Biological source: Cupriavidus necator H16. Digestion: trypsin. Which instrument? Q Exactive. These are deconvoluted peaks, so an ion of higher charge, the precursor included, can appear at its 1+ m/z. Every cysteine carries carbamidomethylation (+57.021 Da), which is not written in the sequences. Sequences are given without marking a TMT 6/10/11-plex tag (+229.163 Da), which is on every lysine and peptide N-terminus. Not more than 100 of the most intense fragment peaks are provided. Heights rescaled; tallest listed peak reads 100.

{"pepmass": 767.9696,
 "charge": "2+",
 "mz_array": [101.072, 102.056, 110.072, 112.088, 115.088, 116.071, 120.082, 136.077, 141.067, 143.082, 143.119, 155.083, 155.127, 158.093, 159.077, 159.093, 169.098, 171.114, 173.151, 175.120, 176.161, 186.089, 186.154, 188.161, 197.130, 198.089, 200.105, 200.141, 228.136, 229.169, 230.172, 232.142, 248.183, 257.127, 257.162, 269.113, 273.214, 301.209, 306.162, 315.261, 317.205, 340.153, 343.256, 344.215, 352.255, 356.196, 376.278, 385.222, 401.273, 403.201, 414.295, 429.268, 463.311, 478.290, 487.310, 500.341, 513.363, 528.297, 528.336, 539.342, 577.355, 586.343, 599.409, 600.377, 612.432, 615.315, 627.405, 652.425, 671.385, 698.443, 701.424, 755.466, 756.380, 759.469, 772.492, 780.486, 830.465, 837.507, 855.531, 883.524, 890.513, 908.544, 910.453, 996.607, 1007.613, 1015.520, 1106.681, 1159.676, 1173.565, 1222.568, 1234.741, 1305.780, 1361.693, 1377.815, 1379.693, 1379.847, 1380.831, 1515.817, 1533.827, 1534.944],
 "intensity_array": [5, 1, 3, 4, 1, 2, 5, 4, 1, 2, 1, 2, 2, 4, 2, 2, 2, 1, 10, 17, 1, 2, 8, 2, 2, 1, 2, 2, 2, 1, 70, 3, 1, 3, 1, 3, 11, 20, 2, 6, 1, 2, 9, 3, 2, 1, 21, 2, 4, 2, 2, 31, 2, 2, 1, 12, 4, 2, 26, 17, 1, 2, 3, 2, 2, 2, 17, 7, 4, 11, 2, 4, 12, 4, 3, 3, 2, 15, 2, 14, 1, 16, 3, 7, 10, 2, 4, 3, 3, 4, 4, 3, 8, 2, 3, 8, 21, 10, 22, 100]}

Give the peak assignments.
- 376.28: y1+
- 539.34: y2+
- 652.43: y3+
- 780.49: y4+
- 837.51: y5+
- 908.54: y6+
- 1007.61: y7+
- 1106.68: y8+
- 1234.74: y9+
- 301.21: b1+
- 429.27: b2+
- 528.34: b3+
- 627.41: b4+
- 698.44: b5+
- 755.47: b6+
- 883.52: b7+
- 996.61: b8+
- 1159.68: b9+
- 273.21: a1+
- 401.27: a2+
- 500.34: a3+
- 599.41: a4+
- 855.53: a7+
- 759.47: parent-NH3++
- 1534.94: parent+
- 228.14: VAG internal
- 257.13: AGQ internal
- 356.20: VAGQ internal
- 101.07: Q immonium
- 136.08: Y immonium
- 230.17: cleaved tag

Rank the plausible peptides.
1) AQVVAGQIYK, 0.99

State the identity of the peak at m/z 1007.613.
You are looking at y7+ at m/z 1007.613, which corresponds to the last 7 residues (VAGQIYK), charge 1+.

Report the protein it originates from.
Insulinase family protein (H16_A0364, Q0KEQ6), residues 429 to 438.

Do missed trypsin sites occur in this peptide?
None present.